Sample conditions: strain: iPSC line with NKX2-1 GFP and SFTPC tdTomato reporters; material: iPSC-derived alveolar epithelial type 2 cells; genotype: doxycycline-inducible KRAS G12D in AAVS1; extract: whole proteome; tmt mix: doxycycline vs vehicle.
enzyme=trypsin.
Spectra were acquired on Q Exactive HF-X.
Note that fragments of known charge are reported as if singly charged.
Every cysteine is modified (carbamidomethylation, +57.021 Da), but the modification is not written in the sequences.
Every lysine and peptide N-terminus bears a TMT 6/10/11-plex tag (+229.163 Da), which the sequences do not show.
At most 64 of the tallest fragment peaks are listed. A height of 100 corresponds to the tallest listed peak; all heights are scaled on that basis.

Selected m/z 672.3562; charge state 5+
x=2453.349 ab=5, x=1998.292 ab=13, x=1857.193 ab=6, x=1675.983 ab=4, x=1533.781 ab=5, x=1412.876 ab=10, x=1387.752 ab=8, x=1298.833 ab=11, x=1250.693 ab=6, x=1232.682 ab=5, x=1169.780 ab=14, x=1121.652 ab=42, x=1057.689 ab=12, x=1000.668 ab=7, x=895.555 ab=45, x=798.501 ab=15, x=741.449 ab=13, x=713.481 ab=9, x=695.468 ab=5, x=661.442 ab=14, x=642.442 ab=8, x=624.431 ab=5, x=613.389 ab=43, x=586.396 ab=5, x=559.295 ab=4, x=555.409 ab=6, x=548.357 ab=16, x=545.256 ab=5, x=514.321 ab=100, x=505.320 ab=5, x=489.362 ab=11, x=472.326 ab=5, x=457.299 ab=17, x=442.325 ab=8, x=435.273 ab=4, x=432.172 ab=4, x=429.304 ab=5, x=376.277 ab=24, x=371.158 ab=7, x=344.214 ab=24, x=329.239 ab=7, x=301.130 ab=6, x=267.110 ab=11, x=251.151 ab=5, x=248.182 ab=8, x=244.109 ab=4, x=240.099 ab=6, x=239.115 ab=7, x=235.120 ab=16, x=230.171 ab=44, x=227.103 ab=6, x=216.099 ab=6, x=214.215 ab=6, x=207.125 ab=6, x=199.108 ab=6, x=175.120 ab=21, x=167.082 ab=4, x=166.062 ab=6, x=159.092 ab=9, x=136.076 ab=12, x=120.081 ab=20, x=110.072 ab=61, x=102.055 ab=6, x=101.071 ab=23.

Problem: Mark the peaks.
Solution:
175.120  y1
435.273  y3
548.357  y4
661.442  y5
798.501  y6
895.555  y7
1121.652  y9
1250.693  y10
1387.752  y11
344.214  b1
457.299  b2
514.321  b3
613.389  b4
741.449  b5
1232.682  y10-H2O
429.304  a2
199.108  internal-EP-CO
207.125  internal-PH-CO
216.099  internal-QS
227.103  internal-EP
235.120  internal-PH
239.115  internal-HE-CO
244.109  internal-GW
251.151  internal-IH
267.110  internal-HE
301.130  internal-HY
432.172  internal-HYM
545.256  internal-HYMI
101.071  imm(Q)
102.055  imm(E)
110.072  imm(H)
120.081  imm(F)
136.076  imm(Y)
159.092  imm(W)
230.171  intact tag

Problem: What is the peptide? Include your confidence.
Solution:
1) NLGVQQSQGWVHYMIHEPEPHILLFR (confidence 99%)

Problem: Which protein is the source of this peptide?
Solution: Cyclin-dependent kinases regulatory subunit 1 (CKS1B, P61024), residues 45 to 70.

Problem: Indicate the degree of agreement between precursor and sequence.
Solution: +0.1 ppm, based on a calculated m/z of 672.3561.

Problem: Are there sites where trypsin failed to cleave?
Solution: None.